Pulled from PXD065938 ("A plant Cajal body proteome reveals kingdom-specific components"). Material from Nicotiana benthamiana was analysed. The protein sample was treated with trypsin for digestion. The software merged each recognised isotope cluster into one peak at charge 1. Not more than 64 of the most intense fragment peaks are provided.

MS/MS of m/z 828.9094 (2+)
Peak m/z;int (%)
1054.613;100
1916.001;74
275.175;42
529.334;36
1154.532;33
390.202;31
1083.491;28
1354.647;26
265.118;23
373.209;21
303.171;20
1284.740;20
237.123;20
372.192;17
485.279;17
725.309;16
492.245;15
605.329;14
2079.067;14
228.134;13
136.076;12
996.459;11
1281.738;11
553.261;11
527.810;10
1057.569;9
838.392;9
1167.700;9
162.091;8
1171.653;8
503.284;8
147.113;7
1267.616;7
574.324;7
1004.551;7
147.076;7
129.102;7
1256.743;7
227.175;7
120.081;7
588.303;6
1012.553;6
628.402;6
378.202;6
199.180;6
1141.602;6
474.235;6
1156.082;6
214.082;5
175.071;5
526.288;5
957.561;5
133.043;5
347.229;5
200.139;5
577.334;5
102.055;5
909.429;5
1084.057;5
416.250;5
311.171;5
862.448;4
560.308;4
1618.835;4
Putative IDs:
1) (+26)-LYSIASSALGDFGDSK - 0.80
2) something else - 0.20
Peaks accounted for:
ion	m/z
imm(F)	120.081
y1-H2O	129.102
imm(Y)	136.076
y1	147.113
a2	275.175
b2	303.171
b3-H2O	372.192
b3	390.202
b4-H2O	485.279
b4	503.284
y5	553.261
b5	574.324
y7	725.309
y8	838.392
y9	909.429
y10	996.459
y11	1083.491
y12	1154.532
y13	1267.616
y14	1354.647